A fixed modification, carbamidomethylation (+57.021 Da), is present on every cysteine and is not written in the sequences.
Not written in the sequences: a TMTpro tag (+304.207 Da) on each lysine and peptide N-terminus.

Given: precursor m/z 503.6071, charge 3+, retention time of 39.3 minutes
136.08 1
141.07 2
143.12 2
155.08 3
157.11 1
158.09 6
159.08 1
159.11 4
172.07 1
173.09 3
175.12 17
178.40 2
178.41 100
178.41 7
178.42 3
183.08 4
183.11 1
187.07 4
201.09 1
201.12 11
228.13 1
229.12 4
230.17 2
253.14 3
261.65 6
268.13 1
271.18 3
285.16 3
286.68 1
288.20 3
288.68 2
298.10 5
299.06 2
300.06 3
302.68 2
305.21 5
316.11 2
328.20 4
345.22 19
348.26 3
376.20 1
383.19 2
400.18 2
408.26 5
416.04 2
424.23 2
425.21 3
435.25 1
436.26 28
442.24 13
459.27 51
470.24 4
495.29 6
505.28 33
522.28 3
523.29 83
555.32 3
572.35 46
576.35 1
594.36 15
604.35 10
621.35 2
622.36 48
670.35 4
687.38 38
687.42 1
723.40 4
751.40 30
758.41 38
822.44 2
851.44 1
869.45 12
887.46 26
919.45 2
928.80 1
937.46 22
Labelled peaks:
  175.12 y1 +R
  288.20 y2 +L
  345.22 y3 +G
  459.27 y4 +N
  572.35 y5 +I
  286.68 y5++
  687.38 y6 +D
  758.41 y7 +A
  887.46 y8 +E
  436.26 b1 +M
  523.29 b2 +S
  622.36 b3 +V
  751.40 b4 +E
  822.44 b5 +A
  937.46 b6 +D
  157.11 y1-H2O
  158.09 y1-NH3
  271.18 y2-NH3
  328.20 y3-NH3
  442.24 y4-NH3
  555.32 y5-NH3
  670.35 y6-NH3
  869.45 y8-H2O
  505.28 b2-H2O
  604.35 b3-H2O
  919.45 b6-H2O
  408.26 a1
  495.29 a2
  594.36 a3
  723.40 a4
  159.08 AD-CO internal
  172.07 NG internal
  173.09 EA-CO internal
  183.08 EA-H2O internal
  187.07 AD internal
  201.09 EA internal
  201.12 VE-CO internal
  228.13 IN internal
  229.12 VE internal
  285.16 ING internal
  298.10 EAD-H2O internal
  316.11 EAD internal
  400.18 DING internal
  305.21 intact tag
ID: MSVEADINGLR
Probability: 99%
Elemental formula: C57[13C]7H110N16[15N]2O21S
Bond coverage: 10 of 10
Observed mass: 1507.799 Da
Residues whose order the peaks leave open: none

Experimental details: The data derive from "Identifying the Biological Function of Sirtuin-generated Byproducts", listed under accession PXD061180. Sample species: Homo sapiens. Protease for the digest: trypsin. Note that the data were acquired on Orbitrap Fusion Lumos with HCD fragmentation.